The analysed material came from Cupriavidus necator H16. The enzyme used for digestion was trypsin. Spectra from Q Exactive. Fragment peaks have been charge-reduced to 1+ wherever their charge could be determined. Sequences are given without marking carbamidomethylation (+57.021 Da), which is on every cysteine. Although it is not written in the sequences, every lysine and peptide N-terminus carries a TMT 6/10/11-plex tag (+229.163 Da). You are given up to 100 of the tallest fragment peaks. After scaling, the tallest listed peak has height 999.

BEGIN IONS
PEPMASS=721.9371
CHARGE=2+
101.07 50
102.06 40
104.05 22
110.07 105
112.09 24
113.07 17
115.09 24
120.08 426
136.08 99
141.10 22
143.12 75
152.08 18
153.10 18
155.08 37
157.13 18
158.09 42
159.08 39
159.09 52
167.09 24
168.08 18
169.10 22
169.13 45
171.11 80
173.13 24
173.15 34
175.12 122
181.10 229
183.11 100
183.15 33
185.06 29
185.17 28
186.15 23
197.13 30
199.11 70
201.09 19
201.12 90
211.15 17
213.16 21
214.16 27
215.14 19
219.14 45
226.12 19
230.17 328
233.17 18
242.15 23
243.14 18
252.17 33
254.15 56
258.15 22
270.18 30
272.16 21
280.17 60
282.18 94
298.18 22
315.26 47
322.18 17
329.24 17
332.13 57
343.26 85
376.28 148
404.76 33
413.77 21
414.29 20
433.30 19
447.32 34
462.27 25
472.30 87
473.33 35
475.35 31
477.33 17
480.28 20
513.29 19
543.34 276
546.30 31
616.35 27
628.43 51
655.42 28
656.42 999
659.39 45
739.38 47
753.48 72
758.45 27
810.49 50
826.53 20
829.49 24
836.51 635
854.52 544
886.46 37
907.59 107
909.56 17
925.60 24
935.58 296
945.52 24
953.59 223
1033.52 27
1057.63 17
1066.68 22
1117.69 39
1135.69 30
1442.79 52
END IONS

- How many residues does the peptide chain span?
  Residues: 12.

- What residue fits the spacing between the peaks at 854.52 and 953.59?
  The gap is 99.07, which matches valine (V), residue mass 99.07.

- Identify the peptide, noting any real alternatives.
  IEALPTVLSAVT [high, 99%]

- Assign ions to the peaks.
  656.42 (b4) | 836.51 (b6-H2O) | 854.52 (b6) | 230.17 (whole tag) | 935.58 (b7-H2O) | 543.34 (b3) | 181.10 (int(PT-H2O)) | 953.59 (b7) | 282.18 (int(ALP)) | 201.12 (y2-H2O) | 472.30 (b2) | 343.26 (b1) | 171.11 (int(AV)) | 143.12 (int(AV-CO)) | 753.48 (b5) | 199.11 (int(PT)) | 280.17 (int(PTV-H2O)) | 628.43 (a4) | 315.26 (a1) | 219.14 (y2) | 102.06 (y1-H2O) | 159.08 (int(SA)) | 183.15 (int(LP-CO)) | 185.17 (int(VL-CO)) | 925.60 (a7) | 298.18 (int(PTV)) | 258.15 (int(SAV)) | 1066.68 (b8) | 272.16 (y3-H2O) | 213.16 (int(VL)) | 826.53 (a6) | 201.09 (int(EA)) | 211.15 (int(LP))

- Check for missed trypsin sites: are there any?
  None present.

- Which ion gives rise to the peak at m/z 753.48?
  It is b5 at m/z 753.48: the first 5 residues (IEALP), charge 1+.

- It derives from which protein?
  Homoserine dehydrogenase (thrA, Q0K9F8), residues 417 to 428.

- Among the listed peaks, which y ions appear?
  y2.